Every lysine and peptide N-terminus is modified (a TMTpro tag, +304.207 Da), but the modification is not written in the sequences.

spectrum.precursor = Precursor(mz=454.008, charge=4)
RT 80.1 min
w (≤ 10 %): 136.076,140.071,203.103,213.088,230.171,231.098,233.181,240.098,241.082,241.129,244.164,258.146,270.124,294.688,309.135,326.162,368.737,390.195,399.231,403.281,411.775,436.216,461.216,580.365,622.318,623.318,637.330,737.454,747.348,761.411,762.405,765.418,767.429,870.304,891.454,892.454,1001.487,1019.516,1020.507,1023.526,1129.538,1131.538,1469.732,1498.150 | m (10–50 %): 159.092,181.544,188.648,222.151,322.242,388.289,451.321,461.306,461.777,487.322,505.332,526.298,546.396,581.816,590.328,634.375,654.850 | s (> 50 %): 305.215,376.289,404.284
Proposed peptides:
#1 VTEQEWREK - 99%
Modifications: only the fixed ones
Molecular formula: C68[13C]14H131N17[15N]4O24
Share of listed intensity explained: 58%
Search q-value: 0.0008
Neutral mass: 1812.003 Da
Order taken from the database: none
Fragment ions: W immonium at 159.092 | int. TE-CO at 203.103 | int. TE-H2O at 213.088 | int. TE at 231.098 | tag ion at 305.215 | y3^2+ at 368.737 | a1 at 376.289 | b1 at 404.284 | y1 at 451.321 | y4^2+ at 461.777 | b2-H2O at 487.322 | b2 at 505.332 | y5^2+ at 526.298 | y2 at 580.365 | y6-NH3^2+ at 581.816 | y6^2+ at 590.328 | b3 at 634.375 | y7^2+ at 654.850

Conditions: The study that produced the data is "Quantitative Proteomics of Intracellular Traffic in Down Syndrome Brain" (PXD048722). The sample was taken from Mus musculus. Enzyme: trypsin. Spectra from Orbitrap Fusion.